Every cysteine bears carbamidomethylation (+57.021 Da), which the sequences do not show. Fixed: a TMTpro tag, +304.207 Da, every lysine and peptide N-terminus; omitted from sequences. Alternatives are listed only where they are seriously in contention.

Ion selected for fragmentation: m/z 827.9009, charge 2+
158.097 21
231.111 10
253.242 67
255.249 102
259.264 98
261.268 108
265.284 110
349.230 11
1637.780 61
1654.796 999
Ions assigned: prec+ = 1654.796
Peptide: NATMQNGGECLR
Certainty: 60%
Also possible: anything else - 40%
Precursor neutral mass: 1653.787 Da

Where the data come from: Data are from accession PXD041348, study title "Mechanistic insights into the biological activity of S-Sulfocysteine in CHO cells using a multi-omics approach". The sample was obtained from Cricetulus griseus. Cleavage enzyme: trypsin. The data come from timsTOF Pro.